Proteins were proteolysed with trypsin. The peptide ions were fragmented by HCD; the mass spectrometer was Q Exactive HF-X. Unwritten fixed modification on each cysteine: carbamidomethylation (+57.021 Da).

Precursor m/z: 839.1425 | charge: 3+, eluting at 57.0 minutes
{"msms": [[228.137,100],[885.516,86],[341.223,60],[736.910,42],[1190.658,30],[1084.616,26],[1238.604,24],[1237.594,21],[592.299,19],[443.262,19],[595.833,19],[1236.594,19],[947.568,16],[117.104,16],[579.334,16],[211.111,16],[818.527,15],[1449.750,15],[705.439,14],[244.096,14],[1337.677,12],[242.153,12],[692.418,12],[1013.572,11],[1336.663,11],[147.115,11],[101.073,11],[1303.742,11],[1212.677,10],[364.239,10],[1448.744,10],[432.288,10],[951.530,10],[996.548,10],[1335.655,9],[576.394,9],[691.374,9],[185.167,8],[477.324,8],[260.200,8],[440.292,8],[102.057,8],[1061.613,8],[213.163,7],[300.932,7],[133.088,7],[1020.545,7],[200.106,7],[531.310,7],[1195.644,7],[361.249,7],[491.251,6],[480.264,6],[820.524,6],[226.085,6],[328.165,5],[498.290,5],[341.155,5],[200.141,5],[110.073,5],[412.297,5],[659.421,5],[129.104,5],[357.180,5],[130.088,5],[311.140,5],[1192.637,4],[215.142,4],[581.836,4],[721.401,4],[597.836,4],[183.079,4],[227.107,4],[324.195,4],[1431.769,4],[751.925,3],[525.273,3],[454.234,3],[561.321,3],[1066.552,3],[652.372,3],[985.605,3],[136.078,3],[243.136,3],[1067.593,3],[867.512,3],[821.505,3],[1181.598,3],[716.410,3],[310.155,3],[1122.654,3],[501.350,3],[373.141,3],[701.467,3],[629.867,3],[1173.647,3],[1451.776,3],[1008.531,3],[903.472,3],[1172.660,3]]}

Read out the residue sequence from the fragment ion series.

For precursor m/z 839.1425 and charge 3+: neutral mass 2514.406 Da.

The y ladder begins at 19.018 (water plus a proton) and is read from the C-terminus:
y1 147.115: +128.097 = K
y2 260.200: +113.085 = L/I
y3 361.249: +101.049 = T
y4 432.288: +71.039 = A
y6 659.421: +227.133 = a gap that fits A + R, or L/I + N, or Q + V (order open)
y8 885.516: +226.095 = a gap that fits E + P (order open)
y9 1013.572: +128.056 = Q
y10 1084.616: +71.044 = A
y11 1212.677: +128.061 = Q
What remains between the final y ion and the whole peptide (MH+)? 1302.74 = a stretch that the mass alone does not identify

b series, N-terminal residue first, counted from a proton (1.007):
b? 364.239: +363.232 = a stretch that the mass alone does not identify
b? 477.324: +113.085 = L/I
b? 576.394: +99.070 = V
b? 705.439: +129.045 = E
b? 818.527: +113.088 = L/I
b? 947.568: +129.041 = E
b? 1061.613: +114.045 = N
b? 1190.658: +129.045 = E
b? 1303.742: +113.084 = L/I

Together the steps give [363.232 Da]LVELENELQAQ[226.095 Da][227.133 Da]ATLK, with each open stretch written as its mass. Leu and Ile weigh the same, so both are written L.

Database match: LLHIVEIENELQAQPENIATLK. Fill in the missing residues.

The gap of 363.232 is LLH, calculated 363.227.
The gap of 226.095 is PE, calculated 226.095.
The gap of 227.133 is NI, calculated 227.127.
Total: 2514.369 Da calculated, 2514.406 Da from the precursor.

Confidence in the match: very high
Interpreted peaks:
101.073  imm(Q)
102.057  imm(E)
110.073  imm(H)
129.104  y1-H2O
130.088  y1-NH3
147.115  y1
260.200  y2
328.165  int QAQ
357.180  int IEN
361.249  y3
364.239  b3
373.141  int ENE
432.288  y4
443.262  y8++
454.234  int PENI
477.324  b4
498.290  y9-H2O++
525.273  int PENIA
531.310  b9++
576.394  b5
595.833  b10++
597.836  y11-H2O++
652.372  b11++
659.421  y6
705.439  b6
716.410  b12++
751.925  b13++
818.527  b7
867.512  y8-H2O
885.516  y8
947.568  b8
996.548  y9-NH3
1013.572  y9
1061.613  b9
1067.593  y10-NH3
1084.616  y10
1190.658  b10
1195.644  y11-NH3
1212.677  y11
1303.742  b11
Likely also present: VQLVGDDLFVTNTEK (2+, m/z 839.45): b2 228.137, b3 341.223, b4 440.292, y4 491.251, y5 592.299, y6 691.374, y8 951.530, y9 1066.552, y11 1238.604, y12 1337.677